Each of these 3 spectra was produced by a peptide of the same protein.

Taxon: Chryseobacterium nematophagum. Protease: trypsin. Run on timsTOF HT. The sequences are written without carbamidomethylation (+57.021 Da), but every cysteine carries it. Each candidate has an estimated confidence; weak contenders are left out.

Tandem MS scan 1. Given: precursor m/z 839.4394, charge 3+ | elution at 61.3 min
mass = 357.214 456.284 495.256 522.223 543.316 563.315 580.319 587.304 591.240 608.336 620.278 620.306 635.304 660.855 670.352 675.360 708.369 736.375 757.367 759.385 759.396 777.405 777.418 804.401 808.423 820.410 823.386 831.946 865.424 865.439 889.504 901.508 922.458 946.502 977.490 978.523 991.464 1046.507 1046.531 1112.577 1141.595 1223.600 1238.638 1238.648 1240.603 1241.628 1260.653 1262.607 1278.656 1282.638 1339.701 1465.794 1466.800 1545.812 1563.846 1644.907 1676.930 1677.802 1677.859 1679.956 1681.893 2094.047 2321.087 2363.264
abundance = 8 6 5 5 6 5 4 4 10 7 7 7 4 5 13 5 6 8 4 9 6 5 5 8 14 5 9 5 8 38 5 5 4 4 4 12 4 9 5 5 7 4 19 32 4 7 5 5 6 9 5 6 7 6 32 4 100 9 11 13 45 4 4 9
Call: TAALVSTDFASITPYLGAELGYQK
ID confidence: confident
Peak labels: [(495.256, "y4"), (608.336, "y5"), (808.423, "y7"), (865.439, "y8"), (978.523, "y9"), (1141.595, "y10"), (1238.638, "y11"), (1339.701, "y12"), (670.352, "y12²⁺"), (357.214, "b4"), (456.284, "b5"), (543.316, "b6"), (759.385, "b8"), (977.490, "b10"), (1278.656, "b13"), (1046.507, "b11-H2O"), (1260.653, "b13-H2O")]

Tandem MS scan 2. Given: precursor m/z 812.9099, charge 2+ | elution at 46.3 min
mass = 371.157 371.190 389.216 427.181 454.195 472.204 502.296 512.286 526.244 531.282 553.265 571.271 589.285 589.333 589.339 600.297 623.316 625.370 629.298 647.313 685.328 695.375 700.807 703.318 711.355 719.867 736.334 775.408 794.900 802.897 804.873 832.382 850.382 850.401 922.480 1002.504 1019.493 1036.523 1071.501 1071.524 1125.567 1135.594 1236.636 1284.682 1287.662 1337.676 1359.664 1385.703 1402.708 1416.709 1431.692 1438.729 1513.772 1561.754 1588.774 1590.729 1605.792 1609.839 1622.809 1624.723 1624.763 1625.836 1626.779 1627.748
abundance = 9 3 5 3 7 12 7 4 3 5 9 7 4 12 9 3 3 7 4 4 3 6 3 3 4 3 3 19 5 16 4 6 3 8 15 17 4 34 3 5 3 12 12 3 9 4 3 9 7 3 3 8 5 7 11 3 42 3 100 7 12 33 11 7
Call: DATTTVNFWSINQK
ID confidence: confident
Peak labels: [(389.216, "y3"), (502.296, "y4"), (589.333, "y5"), (775.408, "y6"), (922.480, "y7"), (1036.523, "y8"), (1135.594, "y9"), (1236.636, "y10"), (1337.676, "y11"), (1438.729, "y12"), (719.867, "y12²⁺"), (589.285, "b6"), (703.318, "b7"), (850.401, "b8"), (1019.493, "y8-NH3"), (711.355, "y12-NH3²⁺"), (371.157, "b4-H2O"), (472.204, "b5-H2O"), (571.271, "b6-H2O"), (685.328, "b7-H2O"), (832.382, "b8-H2O")]

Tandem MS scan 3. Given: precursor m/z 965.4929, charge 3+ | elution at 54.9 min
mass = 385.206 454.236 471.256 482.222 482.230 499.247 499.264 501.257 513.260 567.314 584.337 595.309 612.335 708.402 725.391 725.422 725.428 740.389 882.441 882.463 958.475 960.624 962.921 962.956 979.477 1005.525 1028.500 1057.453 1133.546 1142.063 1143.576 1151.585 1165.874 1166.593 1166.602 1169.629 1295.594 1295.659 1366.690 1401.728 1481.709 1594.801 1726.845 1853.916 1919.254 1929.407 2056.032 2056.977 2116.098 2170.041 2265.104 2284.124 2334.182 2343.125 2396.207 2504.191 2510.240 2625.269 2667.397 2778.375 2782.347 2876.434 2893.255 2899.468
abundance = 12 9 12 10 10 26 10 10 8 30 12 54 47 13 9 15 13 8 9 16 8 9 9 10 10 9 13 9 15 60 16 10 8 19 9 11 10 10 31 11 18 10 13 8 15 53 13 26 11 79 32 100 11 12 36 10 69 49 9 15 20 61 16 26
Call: LGVDNILNTTQMIDAEGNIDYDKITK
ID confidence: confident
Peak labels: [(882.463, "y7"), (1166.602, "y10"), (1295.659, "y11"), (1366.690, "y12"), (1481.709, "y13"), (1594.801, "y14"), (1853.916, "y16"), (1028.500, "y18²⁺"), (2170.041, "y19"), (1142.063, "y20²⁺"), (2396.207, "y21"), (2510.240, "y22"), (2625.269, "y23"), (385.206, "b4"), (499.247, "b5"), (612.335, "b6"), (725.422, "b7"), (1169.629, "b11"), (2265.104, "y20-H2O"), (1133.546, "y20-NH3²⁺"), (482.222, "b5-NH3"), (595.309, "b6-NH3"), (708.402, "b7-NH3"), (471.256, "a5"), (584.337, "a6")]

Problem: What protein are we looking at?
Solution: PorV/PorQ family protein (D1631_04900, A0A3M7LFF3).

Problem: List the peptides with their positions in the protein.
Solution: LGVDNILNTTQMIDAEGNIDYDKITK (106-131), DATTTVNFWSINQK (197-210), TAALVSTDFASITPYLGAELGYQK (265-288).

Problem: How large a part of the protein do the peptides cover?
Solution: Coverage by residue: 64 of 360 (18%).